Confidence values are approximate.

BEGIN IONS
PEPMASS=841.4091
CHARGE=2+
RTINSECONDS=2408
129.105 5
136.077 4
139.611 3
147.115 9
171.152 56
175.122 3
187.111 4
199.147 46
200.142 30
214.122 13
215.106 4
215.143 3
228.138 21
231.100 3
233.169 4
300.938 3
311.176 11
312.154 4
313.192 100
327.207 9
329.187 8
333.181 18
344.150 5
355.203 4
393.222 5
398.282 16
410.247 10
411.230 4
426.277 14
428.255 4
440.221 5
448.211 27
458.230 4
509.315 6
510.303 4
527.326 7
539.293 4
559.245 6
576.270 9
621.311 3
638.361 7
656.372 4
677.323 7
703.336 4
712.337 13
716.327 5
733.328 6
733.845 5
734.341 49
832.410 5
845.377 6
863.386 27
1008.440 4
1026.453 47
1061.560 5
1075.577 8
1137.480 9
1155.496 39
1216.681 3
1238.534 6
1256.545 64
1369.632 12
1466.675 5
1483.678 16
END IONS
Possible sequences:
1. VVNLTEYEGTQN(deam)GEK [near certain, 99%]
Formula: C71H112N18O29; Precursor error: +11.5 ppm; Explained intensity: 87%; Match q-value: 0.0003; Organism: Carnobacterium divergens; Order taken from the database: G13-E14
Peaks accounted for: y(1)-H2O = 129.105 | immonium Y = 136.077 | y(1) = 147.115 | a(2) = 171.152 | b(2) = 199.147 | internal-NL-CO = 200.142 | internal-VN = 214.122 | internal-LT = 215.143 | internal-NL = 228.138 | internal-TE = 231.100 | internal-NLT-H2O = 311.176 | b(3) = 313.192 | internal-VNL = 327.207 | internal-NLT = 329.187 | y(3) = 333.181 | a(4) = 398.282 | b(4) = 426.277 | internal-VNLT = 428.255 | y(4) = 448.211 | internal-NLTE = 458.230 | b(5)-H2O = 509.315 | b(5)-NH3 = 510.303 | b(5) = 527.326 | y(5)-NH3 = 559.245 | y(5) = 576.270 | b(6)-H2O = 638.361 | b(6) = 656.372 | y(6) = 677.323 | y(7)-H2O = 716.327 | y(7) = 734.341 | precursor-H2O^2 = 832.410 | y(8)-H2O = 845.377 | y(8) = 863.386 | y(9)-H2O = 1008.440 | y(9) = 1026.453 | y(10)-H2O = 1137.480 | y(10) = 1155.496 | y(11)-H2O = 1238.534 | y(11) = 1256.545 | y(12) = 1369.632 | y(13) = 1483.678

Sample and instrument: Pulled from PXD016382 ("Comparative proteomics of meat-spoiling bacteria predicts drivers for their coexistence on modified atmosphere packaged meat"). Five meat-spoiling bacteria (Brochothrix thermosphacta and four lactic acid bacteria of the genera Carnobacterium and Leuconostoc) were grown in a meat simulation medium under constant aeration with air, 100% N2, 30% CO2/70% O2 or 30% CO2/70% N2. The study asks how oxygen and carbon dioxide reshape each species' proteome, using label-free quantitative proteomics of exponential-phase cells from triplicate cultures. Peptides were produced with trypsin as the protease. The mass spectrometer used was Q Exactive HF-X, with HCD as the fragmentation method.